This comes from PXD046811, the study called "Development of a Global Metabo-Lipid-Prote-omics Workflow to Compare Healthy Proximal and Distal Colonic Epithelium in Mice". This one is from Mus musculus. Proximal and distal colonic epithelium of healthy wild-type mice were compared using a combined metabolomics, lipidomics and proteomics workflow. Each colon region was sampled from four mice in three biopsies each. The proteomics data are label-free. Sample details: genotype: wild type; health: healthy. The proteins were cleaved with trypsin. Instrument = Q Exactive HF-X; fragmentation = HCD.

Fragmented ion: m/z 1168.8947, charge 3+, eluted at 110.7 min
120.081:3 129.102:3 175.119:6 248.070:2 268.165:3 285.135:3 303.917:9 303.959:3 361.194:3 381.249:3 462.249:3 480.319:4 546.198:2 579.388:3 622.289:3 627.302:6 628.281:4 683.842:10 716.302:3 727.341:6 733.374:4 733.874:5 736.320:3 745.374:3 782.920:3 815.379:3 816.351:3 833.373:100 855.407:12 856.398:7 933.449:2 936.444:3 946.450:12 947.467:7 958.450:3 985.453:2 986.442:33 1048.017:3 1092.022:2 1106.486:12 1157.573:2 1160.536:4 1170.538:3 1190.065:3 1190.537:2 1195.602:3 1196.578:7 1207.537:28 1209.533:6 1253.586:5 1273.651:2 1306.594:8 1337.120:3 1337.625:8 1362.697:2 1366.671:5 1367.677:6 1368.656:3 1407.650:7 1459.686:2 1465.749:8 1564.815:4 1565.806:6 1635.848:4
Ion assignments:
175.119	y1+
361.194	y2+
462.249	y3+
736.320	y5+
833.373	y6+
946.450	y7+
1106.486	y8+
1207.537	y9+
1306.594	y10+
1407.650	y11+
285.135	b2+
628.281	b5+
727.341	b6+
855.407	b7+
986.442	b8+
1196.578	b10+
1253.586	b11+
627.302	b11++
1366.671	b12+
683.842	b12++
1465.749	b13+
733.374	b13++
1564.815	b14+
782.920	b14++
1635.848	b15+
816.351	y6-NH3+
933.449	b17-NH3++
958.450	a8+
248.070	internal SC[Carbamidomethyl]
268.165	internal PLG
381.249	internal PLGL
480.319	internal PLGLV
579.388	internal PLGLVV
120.081	immonium F
733.874	b13++ 13C
1367.677	b12+ 13C
1565.806	b14+ 13C
Putative peptide: HFIDDVQMPLGLVVASC[Carbamidomethyl]SQTVTC[Carbamidomethyl]IPNC[Carbamidomethyl]TWR [99%]
PTMs: carbamidomethylation on C17, carbamidomethylation on C23 and carbamidomethylation on C27; Theoretical neutral mass: 3503.6458 Da; Precursor mass error: +4.7 ppm; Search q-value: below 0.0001; From protein: Refilin-B (Rflnb, Q5SVD0); Residues: 119-148; Species: Mus musculus; Neutral mass: 3503.662 Da